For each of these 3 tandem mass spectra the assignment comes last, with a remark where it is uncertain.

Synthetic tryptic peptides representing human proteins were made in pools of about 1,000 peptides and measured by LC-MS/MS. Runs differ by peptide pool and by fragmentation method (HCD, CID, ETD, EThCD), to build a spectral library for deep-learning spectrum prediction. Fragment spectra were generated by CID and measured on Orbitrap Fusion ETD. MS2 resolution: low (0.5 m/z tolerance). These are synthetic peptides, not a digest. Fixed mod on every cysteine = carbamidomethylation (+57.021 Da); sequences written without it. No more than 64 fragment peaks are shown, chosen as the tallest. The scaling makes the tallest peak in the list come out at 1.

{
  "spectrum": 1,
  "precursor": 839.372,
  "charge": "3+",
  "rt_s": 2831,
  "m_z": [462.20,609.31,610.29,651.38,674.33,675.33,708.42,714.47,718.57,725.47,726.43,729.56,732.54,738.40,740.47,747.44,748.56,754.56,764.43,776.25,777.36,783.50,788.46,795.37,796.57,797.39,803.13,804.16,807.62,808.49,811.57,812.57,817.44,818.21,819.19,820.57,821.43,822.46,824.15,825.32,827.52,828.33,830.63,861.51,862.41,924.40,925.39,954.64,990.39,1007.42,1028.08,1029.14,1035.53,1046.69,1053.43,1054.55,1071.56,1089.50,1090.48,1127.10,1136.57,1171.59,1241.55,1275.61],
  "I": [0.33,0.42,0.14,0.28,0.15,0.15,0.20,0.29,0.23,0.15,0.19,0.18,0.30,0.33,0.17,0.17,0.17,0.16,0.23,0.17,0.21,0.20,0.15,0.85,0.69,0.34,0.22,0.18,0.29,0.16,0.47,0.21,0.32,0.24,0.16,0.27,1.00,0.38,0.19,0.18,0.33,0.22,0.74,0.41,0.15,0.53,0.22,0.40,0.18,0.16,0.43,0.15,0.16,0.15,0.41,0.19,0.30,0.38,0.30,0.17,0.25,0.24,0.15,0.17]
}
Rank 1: WAFVHWYVGEGMEEGEFSEAR
Reliability: very high, 99%
Alternatives: none
Marked peaks: 462.20 = y4, 609.31 = y5, 610.29 = y5 M+1, 714.47 = y13++, 732.54 = b12++, 738.40 = y6, 777.36 = y7-H2O or y20+++, 795.37 = y7, 827.52 = b6, 828.33 = b6 M+1, 861.51 = b14++, 924.40 = y8, 925.39 = y8 M+1, 954.64 = b16++, 990.39 = b7, 1007.42 = y17++, 1028.08 = b17++, 1053.43 = y9, 1054.55 = y9 M+1, 1071.56 = b18++ or b8-H2O, 1089.50 = b8, 1090.48 = b8 M+1, 1127.10 = b19-H2O++, 1171.59 = b20++, 1241.55 = y11, 1275.61 = b10

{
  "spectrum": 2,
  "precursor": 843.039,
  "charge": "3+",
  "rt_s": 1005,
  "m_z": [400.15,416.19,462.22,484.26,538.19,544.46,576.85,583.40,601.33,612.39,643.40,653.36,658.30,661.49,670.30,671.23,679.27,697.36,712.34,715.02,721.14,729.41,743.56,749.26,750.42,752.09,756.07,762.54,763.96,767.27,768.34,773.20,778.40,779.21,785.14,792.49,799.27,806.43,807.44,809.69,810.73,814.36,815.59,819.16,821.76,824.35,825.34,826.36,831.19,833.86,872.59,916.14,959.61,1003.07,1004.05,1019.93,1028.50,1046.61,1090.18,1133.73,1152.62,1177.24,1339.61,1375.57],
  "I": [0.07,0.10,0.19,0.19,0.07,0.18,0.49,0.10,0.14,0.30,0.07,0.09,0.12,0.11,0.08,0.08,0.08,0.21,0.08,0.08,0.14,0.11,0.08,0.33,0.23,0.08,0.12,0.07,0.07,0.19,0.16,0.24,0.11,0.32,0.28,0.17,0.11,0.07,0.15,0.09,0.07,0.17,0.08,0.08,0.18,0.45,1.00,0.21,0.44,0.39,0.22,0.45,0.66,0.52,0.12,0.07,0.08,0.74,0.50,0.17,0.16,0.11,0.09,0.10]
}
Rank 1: SSSSSSSSSCSSSVAPSQHLQPM(ox)AK
Reliability: very high, 99%
Alternatives: none
Marked peaks: 462.22 = y4, 576.85 = y10++, 612.39 = y11++, 679.27 = b8-H2O or b15-H2O++, 697.36 = b8, 749.26 = y14++, 785.14 = y23+++, 792.49 = y15++, 814.36 = y24+++, 872.59 = y16++, 916.14 = y17++, 959.61 = y18++, 1003.07 = y19++, 1046.61 = y20++, 1090.18 = y21++, 1133.73 = y22++, 1152.62 = y10, 1177.24 = y23++, 1375.57 = b15

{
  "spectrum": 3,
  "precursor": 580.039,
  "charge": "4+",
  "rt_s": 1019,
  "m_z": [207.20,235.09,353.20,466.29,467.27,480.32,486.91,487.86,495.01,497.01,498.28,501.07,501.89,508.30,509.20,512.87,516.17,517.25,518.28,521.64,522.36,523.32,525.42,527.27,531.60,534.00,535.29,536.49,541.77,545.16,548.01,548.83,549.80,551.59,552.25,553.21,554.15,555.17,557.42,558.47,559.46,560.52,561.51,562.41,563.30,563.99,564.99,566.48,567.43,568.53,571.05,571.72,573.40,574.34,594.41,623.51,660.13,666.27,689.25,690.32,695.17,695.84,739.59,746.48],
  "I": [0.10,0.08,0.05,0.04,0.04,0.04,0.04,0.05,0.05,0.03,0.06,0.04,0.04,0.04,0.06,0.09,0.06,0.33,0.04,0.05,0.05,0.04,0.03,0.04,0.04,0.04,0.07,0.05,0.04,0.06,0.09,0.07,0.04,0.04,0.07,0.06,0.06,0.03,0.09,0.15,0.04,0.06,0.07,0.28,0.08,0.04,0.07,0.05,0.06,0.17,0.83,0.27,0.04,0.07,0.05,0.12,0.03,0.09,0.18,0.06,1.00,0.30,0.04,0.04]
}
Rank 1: unknown